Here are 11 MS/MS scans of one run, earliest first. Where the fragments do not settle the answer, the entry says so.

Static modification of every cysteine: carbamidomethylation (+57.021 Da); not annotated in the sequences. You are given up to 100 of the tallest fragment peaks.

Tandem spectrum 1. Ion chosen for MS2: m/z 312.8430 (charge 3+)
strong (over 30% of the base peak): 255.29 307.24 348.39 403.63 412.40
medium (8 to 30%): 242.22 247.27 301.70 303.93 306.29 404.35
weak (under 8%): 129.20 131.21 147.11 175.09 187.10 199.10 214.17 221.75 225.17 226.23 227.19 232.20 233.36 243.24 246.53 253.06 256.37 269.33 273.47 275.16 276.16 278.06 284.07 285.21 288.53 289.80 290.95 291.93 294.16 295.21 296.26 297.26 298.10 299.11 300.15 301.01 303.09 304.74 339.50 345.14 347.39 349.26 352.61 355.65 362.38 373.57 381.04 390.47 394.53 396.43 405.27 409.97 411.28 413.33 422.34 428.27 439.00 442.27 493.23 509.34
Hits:
#1 LQADSFKK - high, 95%
Calculated mass: 935.5076 Da | Intensity explained: 58%
Labelled peaks: {"225.17": "b2-NH3", "242.22": "b2", "255.29": "y4^2", "285.21": "a3", "295.21": "b3-H2O", "303.93": "y5-H2O^2", "307.24": "parent-H2O^3", "348.39": "y6^2", "404.35": "y3-H2O", "405.27": "y3-H2O iso1", "412.40": "y7^2", "428.27": "b4", "509.34": "y4"}

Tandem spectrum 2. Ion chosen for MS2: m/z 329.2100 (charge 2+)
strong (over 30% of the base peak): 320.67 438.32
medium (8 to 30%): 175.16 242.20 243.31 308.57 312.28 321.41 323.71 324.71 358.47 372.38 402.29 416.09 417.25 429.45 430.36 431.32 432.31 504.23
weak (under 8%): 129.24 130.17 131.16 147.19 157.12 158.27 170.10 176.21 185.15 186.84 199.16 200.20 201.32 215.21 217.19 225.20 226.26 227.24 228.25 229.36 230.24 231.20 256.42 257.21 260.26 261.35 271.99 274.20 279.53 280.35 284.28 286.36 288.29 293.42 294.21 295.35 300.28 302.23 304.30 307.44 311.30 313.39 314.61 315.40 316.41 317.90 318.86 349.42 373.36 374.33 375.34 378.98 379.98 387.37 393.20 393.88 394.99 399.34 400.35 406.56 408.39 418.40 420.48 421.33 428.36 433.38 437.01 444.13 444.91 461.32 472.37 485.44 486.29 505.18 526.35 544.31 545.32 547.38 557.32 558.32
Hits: unidentified

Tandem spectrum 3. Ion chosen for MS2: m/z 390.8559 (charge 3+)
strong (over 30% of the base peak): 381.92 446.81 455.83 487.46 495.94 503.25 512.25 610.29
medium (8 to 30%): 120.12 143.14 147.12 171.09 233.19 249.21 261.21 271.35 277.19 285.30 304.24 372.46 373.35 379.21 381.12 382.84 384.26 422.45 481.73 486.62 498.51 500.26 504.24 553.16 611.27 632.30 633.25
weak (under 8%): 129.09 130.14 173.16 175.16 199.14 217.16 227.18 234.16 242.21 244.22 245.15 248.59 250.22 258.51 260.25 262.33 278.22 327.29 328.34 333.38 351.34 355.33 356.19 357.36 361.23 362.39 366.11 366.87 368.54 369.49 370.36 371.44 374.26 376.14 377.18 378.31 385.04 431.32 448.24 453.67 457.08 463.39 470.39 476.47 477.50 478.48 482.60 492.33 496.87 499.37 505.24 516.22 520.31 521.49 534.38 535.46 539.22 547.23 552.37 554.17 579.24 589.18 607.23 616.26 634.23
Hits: no reliable match

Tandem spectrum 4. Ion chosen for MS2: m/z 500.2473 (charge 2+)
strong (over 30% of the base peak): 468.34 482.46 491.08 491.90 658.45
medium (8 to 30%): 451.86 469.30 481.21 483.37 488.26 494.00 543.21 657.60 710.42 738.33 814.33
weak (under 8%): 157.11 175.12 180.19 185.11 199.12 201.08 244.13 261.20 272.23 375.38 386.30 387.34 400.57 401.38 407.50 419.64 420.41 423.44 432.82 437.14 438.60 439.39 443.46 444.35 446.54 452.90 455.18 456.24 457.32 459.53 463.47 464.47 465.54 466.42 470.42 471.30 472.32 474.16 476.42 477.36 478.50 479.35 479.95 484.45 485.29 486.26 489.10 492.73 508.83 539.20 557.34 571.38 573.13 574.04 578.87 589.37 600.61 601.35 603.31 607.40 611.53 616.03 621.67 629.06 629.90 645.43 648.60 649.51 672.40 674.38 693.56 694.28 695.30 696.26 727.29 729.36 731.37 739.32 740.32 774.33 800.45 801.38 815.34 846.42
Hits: no reliable match

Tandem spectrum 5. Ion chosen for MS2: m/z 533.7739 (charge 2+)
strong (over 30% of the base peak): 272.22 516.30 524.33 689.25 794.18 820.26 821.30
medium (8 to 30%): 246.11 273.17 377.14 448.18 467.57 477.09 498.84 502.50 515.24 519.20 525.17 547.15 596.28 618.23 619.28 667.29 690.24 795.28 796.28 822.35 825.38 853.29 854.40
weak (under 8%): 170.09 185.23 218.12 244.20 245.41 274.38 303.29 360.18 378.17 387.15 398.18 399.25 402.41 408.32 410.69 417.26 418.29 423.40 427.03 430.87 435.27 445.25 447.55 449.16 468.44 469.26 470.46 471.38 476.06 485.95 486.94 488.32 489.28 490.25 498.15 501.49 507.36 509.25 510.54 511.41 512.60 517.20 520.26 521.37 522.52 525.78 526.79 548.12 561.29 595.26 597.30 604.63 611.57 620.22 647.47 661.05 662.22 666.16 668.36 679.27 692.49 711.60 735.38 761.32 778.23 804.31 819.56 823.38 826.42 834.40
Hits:
#1 GGVYALEMAR - low, 40%
Labelled peaks: {"246.11": "y2", "377.14": "y3 or b4", "448.18": "b5", "449.16": "b5 iso1", "524.33": "parent-H2O^2", "561.29": "b6", "619.28": "y5", "620.22": "y5 iso1", "853.29": "y7", "854.40": "y7 iso1"}

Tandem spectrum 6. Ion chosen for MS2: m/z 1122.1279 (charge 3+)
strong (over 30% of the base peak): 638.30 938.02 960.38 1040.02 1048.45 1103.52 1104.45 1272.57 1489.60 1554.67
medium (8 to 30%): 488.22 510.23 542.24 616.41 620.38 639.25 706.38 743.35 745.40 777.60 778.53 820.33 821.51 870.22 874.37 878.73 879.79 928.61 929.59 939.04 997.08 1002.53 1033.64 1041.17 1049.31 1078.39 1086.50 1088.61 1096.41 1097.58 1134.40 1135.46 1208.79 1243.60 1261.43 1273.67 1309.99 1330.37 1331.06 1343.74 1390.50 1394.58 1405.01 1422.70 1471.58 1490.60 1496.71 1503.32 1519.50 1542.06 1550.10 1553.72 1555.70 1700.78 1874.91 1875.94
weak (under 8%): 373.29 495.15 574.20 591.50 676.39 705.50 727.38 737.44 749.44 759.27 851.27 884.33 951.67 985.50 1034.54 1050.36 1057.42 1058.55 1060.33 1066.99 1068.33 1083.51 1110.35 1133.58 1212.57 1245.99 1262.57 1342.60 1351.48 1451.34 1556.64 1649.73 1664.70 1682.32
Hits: not identified

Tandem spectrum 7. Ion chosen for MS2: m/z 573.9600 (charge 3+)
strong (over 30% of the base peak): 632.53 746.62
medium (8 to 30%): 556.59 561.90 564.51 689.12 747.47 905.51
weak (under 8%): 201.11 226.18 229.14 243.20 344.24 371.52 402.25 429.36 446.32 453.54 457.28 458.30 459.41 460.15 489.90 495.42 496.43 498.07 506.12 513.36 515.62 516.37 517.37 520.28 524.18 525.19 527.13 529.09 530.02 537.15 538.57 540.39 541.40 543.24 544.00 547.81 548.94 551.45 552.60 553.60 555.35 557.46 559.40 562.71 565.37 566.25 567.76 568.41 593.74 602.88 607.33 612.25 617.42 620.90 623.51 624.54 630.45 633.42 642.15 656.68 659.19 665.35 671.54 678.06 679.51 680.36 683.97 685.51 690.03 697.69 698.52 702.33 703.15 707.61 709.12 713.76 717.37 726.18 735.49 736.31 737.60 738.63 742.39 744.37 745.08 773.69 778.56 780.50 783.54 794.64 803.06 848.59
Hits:
#1 MPIMLRSSNCVLNGK - low, 55%
Labelled peaks: {"201.11": "a2", "229.14": "b2", "446.32": "y8^2", "489.90": "y9^2", "567.76": "y10^2", "746.62": "y13^2"}

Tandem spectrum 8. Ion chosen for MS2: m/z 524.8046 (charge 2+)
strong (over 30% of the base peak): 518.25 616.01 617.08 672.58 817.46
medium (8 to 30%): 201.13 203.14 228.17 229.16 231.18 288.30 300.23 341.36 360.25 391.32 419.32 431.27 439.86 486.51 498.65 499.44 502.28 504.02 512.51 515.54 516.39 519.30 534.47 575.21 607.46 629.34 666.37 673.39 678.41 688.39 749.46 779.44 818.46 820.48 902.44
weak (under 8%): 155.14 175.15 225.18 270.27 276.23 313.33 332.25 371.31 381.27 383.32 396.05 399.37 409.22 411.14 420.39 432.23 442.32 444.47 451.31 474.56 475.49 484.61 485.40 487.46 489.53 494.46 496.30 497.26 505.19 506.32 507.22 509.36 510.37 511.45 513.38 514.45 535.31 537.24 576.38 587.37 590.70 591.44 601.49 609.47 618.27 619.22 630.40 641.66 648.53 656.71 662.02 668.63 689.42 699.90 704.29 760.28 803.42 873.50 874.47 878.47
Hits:
#1 DLAAAYVVVK - high, 90%
#2 GLVLEQYVK - very low, 5%
Calculated mass: 1047.5964 Da | Intensity explained: 14%
Labelled peaks, assuming the first: {"201.13": "a2", "228.17": "y2-H2O", "229.16": "b2", "300.23": "b3", "371.31": "b4", "442.32": "b5", "444.47": "y4", "587.37": "b6-H2O", "607.46": "y5", "678.41": "y6", "704.29": "b7", "749.46": "y7", "820.48": "y8", "902.44": "b9"}

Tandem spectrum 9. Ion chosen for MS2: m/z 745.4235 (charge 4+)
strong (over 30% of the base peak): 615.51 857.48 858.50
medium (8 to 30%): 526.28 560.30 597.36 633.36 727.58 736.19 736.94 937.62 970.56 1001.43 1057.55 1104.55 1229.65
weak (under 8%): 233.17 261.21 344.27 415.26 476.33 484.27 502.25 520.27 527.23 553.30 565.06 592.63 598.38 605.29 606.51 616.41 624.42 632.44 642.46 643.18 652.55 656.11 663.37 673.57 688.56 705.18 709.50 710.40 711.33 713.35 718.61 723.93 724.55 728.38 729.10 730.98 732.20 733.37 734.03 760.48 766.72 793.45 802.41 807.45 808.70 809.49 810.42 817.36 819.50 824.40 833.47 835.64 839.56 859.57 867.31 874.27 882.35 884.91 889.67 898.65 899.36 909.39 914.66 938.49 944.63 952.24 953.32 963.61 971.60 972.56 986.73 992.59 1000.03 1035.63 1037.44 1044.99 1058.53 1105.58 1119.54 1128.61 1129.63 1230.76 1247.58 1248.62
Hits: not identified

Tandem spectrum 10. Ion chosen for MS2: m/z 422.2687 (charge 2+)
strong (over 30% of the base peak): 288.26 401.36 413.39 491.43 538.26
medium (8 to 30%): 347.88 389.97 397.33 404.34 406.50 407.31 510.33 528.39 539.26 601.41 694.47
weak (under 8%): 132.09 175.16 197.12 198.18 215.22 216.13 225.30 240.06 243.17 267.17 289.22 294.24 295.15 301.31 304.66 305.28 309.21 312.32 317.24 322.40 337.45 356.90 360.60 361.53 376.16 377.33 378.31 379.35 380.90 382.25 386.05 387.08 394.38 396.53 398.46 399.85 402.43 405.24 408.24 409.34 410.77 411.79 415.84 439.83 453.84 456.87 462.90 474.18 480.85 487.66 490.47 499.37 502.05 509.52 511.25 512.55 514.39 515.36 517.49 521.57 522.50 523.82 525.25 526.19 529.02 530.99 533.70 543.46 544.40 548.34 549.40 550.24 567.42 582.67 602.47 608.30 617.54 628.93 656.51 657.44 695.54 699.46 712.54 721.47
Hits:
#1 ELSLIRI - moderate, 65%
Labelled peaks: {"132.09": "y1", "215.22": "a2", "243.17": "b2", "288.26": "y2", "401.36": "y3", "402.43": "y3 iso1", "413.39": "parent-H2O^2", "514.39": "y4", "515.36": "y4 iso1", "528.39": "a5", "538.26": "b5-H2O", "539.26": "b5-H2O iso1", "601.41": "y5", "602.47": "y5 iso1", "694.47": "b6-H2O", "712.54": "b6"}

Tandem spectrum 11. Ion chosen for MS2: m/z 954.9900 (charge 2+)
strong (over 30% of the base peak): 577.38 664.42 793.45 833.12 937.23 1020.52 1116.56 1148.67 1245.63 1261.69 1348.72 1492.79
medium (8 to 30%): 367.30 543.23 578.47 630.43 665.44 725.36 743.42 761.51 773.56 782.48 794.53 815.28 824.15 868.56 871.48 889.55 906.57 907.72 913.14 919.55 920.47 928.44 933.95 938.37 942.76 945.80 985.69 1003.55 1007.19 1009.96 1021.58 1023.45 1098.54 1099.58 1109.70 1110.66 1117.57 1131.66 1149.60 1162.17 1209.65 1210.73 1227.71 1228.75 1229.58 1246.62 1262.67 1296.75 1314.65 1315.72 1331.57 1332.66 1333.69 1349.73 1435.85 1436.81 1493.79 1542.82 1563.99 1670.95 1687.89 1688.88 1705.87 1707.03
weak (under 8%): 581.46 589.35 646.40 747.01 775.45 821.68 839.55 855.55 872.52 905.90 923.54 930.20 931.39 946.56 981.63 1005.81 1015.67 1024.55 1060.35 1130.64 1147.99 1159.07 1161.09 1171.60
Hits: no peptide assigned

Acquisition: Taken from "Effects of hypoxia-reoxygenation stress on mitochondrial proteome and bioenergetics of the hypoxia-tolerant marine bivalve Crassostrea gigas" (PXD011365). The sample was sourced from Magallana gigas. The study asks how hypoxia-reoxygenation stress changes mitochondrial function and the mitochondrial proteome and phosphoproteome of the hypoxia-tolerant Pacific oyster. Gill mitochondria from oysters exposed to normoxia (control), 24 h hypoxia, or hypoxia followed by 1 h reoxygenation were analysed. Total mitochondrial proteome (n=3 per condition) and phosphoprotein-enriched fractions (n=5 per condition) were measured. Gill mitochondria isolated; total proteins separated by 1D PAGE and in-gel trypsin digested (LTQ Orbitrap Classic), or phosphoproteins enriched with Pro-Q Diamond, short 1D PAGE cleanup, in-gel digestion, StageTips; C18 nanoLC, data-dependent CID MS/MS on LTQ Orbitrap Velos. The peptides result from digestion with trypsin. The spectra were recorded with CID fragmentation. Fragment m/z values are accurate only to about 0.5.